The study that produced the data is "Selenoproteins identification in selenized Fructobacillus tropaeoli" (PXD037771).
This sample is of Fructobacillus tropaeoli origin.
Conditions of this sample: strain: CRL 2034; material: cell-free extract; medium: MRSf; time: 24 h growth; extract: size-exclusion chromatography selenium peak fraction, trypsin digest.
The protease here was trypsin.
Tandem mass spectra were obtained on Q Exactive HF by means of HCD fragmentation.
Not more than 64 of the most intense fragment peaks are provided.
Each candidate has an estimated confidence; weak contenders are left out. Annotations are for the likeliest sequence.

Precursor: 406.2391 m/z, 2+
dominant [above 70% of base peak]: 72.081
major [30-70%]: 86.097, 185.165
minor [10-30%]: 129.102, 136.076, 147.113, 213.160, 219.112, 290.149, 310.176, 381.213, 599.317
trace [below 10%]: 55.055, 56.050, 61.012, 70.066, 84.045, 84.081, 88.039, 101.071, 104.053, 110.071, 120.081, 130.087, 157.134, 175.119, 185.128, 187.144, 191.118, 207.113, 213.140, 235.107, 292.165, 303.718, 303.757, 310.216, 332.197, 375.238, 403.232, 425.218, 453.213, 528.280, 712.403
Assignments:
imm(V)	72.081
imm(K-17)	84.081
imm(L/I)	86.097
imm(F)	120.081
y1-18	129.102
y1-17	130.087
imm(Y)	136.076
y1	147.113
LA-28 internal	157.134
LA internal	185.128
a2	185.165
AF-28 internal	191.118
AY-28 internal	207.113
b2	213.160
AF internal	219.112
AY internal	235.107
AFA internal	290.149
y2-18	292.165
y2	310.176
LAF internal	332.197
y3	381.213
LAFA internal	403.232
AFAY internal	453.213
y4	528.280
y5	599.317
y6	712.403
Call: VLAFAYK, 99%
PTMs: none | Molecular formula: C41H62N8O9 | Theoretical neutral mass: 810.4640 Da | Intensity explained: 90% | Bond coverage: 6 of 6 | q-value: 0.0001 | Protein: P-type Ca(2+) transporter (pacL, A0A3F3H4F5) | Protein's organism: Fructobacillus tropaeoli | Precursor neutral mass: 810.464 Da